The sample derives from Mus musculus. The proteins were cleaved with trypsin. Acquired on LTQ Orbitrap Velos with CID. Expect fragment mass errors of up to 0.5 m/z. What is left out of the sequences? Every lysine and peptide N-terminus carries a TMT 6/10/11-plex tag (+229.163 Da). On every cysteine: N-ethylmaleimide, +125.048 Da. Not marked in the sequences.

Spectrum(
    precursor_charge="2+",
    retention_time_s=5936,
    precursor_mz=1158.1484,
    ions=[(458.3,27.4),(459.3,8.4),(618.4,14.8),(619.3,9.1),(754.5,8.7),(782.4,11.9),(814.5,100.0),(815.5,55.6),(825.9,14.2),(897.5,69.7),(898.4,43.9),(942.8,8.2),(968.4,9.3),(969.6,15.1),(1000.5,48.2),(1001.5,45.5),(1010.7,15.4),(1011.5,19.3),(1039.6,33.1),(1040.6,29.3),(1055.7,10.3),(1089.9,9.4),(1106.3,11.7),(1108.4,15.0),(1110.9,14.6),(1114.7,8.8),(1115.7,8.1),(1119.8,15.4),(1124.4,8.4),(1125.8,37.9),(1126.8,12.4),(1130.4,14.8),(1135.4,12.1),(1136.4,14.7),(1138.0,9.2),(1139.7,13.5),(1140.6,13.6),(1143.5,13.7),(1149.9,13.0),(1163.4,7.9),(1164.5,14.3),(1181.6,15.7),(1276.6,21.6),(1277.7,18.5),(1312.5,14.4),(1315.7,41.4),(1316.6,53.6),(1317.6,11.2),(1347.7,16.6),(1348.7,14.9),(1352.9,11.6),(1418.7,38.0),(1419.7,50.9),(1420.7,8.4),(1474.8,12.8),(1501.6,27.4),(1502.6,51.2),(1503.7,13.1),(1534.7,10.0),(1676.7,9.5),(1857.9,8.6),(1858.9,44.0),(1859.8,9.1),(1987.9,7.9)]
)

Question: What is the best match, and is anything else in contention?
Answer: VEPNLDAALYWPVNQK
Estimated probability: 0.99

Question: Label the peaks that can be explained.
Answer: 458.3 b2, 459.3 b2 13C, 618.4 y3, 754.5 a5, 782.4 b5, 814.5 y5, 815.5 y5 13C, 897.5 b6, 898.4 b6 13C, 968.4 b7, 1000.5 y6, 1011.5 a8, 1039.6 b8, 1149.9 prec-NH3²⁺, 1163.4 y7, 1276.6 y8, 1277.7 y8 13C, 1315.7 b10, 1347.7 y9, 1348.7 y9 13C, 1418.7 y10, 1501.6 b11, 1857.9 y14

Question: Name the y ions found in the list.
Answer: y3, y5, y6, y7, y8, y9, y10 and y14.